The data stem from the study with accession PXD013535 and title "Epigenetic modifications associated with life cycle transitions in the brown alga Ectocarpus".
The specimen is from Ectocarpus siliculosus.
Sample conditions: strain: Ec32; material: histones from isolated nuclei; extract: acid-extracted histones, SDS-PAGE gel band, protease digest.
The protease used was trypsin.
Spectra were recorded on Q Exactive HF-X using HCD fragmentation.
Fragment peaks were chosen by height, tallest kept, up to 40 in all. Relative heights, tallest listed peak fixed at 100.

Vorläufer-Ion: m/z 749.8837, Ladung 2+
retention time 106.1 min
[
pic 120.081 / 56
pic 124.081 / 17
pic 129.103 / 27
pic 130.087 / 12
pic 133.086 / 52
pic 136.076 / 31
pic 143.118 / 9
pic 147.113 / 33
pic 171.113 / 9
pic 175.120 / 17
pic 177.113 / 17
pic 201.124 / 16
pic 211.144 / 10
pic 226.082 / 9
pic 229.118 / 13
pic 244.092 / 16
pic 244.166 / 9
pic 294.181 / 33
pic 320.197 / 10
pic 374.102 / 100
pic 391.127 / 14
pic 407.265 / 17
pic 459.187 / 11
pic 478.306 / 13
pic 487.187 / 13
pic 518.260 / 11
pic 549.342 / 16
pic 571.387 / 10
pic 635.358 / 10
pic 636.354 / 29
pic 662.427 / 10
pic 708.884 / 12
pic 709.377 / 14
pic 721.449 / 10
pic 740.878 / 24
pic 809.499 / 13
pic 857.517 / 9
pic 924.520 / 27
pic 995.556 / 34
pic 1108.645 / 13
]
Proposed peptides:
1. QDM[Oxidation]LADFLAALFK (99%)
PTMs: oxidation on M3
Calculated mass: 1497.7538 Da
Precursor mass error: -0.6 ppm
Cleavages seen: 11 of 12
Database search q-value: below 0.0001
Protein's organism: Ectocarpus siliculosus
Observed mass: 1497.753 Da
Identified fragments:
| m/z | ion |
|---|---|
| 147.113 | y1 +K |
| 294.181 | y2 +F |
| 407.265 | y3 +L |
| 478.306 | y4 +A |
| 549.342 | y5 +A |
| 662.427 | y6 +L |
| 809.499 | y7 +F |
| 924.520 | y8 +D |
| 995.556 | y9 +A |
| 1108.645 | y10 +L |
| 244.092 | b2 +QD |
| 391.127 | b3 +M[Oxidation] |
| 129.103 | y1-H2O |
| 130.087 | y1-NH3 |
| 226.082 | b2-H2O |
| 374.102 | b3-NH3 |
| 487.187 | b4-NH3 |
| 740.878 | parent-H2O^2+ |
| 120.081 | imm. F |